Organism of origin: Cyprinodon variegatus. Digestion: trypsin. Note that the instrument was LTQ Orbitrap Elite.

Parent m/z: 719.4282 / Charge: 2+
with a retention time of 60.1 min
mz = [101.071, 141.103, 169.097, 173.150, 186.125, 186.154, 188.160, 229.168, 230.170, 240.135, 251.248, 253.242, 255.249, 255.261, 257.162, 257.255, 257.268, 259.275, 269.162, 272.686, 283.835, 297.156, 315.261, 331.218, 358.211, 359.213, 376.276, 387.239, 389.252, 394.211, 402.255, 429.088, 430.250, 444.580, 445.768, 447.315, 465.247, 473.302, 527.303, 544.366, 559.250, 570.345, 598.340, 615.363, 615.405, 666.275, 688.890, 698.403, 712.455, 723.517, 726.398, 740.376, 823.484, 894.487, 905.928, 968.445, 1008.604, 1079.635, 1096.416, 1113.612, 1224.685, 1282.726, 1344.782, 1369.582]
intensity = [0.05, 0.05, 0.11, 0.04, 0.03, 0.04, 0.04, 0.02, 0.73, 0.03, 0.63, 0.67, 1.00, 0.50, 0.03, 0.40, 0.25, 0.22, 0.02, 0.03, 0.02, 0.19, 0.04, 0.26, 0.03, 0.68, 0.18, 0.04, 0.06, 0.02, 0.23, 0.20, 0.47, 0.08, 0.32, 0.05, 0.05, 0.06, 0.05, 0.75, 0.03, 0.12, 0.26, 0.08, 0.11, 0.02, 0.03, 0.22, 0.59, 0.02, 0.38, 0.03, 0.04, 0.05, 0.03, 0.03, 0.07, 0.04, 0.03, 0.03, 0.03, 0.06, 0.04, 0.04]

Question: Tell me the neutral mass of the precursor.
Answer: 1436.842 Da, obtained as 2 × (m/z − 1.00728).

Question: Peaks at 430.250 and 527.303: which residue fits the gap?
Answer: It works out to 97.053, which fits proline (P) (residue mass 97.053).

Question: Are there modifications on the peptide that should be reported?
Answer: Affirmative: a TMT 6/10/11-plex tag on the N-terminus and a TMT 6/10/11-plex tag on K10.

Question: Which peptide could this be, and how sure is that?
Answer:
  (tmt)-EAPAQPAPAK(tmt), probability 0.99

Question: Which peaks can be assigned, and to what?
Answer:
mz,ion
376.276,y1
447.315,y2
544.366,y3
615.405,y4
712.455,y5
1008.604,y8
1079.635,y9
359.213,b1
430.250,b2
527.303,b3
598.340,b4
726.398,b5
894.487,b7
823.484,y6-NH3
331.218,a1
402.255,a2
570.345,a4
698.403,a5
240.135,int APA
297.156,int PAQ
394.211,int PAQP
465.247,int PAQPA
101.071,imm. Q
230.170,intact tag